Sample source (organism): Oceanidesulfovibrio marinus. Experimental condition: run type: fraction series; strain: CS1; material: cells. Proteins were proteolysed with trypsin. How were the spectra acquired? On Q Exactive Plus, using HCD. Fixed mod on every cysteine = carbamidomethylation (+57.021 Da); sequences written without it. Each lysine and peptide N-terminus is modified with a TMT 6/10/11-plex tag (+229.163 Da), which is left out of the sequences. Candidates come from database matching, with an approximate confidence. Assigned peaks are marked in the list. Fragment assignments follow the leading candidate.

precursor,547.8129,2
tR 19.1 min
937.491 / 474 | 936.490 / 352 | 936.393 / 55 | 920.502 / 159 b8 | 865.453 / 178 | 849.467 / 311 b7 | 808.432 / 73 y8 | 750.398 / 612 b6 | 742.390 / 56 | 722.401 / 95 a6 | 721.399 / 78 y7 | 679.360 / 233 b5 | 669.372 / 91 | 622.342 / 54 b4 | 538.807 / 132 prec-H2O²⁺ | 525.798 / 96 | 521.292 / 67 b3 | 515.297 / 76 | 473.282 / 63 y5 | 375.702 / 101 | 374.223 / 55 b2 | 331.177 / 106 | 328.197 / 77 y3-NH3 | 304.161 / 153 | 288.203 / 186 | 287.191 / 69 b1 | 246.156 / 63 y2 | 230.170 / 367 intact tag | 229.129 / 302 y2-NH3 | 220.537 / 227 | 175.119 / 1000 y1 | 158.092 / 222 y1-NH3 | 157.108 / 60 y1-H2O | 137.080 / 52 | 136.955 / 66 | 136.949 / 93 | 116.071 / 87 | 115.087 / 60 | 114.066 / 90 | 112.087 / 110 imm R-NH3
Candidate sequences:
  GSFTGAVAR 99%
Molecular formula: C45[13C]4H80N13[15N]O14
Calculated monoisotopic mass: 1093.6083 Da
Error: +2.7 ppm
Share of listed intensity explained: 62%
Backbone bonds with an ion: 8 of 8
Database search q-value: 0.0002
Source protein: Sigma-54-dependent Fis family transcriptional regulator (DQK91_04285, A0A6P1ZKP6)
Residues: 218-226
Residues the ladder does not order: none